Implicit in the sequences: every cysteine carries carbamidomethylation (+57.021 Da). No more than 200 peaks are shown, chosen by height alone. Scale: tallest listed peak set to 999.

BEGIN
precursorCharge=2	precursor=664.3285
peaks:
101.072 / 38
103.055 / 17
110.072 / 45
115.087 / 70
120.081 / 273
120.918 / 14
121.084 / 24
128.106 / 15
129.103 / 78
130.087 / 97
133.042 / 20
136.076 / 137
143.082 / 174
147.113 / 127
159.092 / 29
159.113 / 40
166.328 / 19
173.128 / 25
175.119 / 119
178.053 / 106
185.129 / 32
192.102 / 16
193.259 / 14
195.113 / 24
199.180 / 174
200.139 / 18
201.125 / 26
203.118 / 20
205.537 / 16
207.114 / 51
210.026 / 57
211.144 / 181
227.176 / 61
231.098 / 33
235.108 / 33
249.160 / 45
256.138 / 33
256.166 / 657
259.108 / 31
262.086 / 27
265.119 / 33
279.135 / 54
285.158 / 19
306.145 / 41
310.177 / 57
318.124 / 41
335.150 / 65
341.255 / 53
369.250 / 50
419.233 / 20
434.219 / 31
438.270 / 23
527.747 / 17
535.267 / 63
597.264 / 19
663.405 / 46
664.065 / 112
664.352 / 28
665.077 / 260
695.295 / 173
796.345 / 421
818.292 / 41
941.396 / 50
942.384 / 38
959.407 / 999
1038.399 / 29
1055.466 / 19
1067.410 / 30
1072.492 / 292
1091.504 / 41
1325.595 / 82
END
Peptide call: AALIYTCTVCR, probability 0.99
Formula: C56H94N16O17S2
Calculated mass: 1326.6424 Da
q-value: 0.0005
From protein: Zinc finger protein 706 (Znf706, Q9D115)
Taxon: Mus musculus
Precursor neutral mass: 1326.642 Da
Fragment annotation:
- 115.087: a2
- 133.042: imm(C(cam))
- 136.076: imm(Y)
- 143.082: b2
- 173.128: internal TV-28
- 175.119: y1
- 185.129: internal AL
- 199.180: internal LI-28
- 201.125: internal TV
- 227.176: internal LI
- 256.166: b3
- 262.086: internal TC
- 265.119: internal YT
- 318.124: y2-17
- 335.150: y2
- 341.255: a4
- 369.250: b4
- 434.219: y3
- 527.747: y8-18(2+)
- 535.267: y4
- 695.295: y5
- 796.345: y6
- 941.396: y7-18
- 942.384: y7-17
- 959.407: y7
- 1055.466: y8-17
- 1072.492: y8

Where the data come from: Biological source: Mus musculus. Sample conditions: material: testis; genotype: wild type; extract: PDCD5 immunoprecipitate. Digested with trypsin. The instrument used was Q Exactive Plus. Charge deconvolution was applied to those fragments whose charge was readable.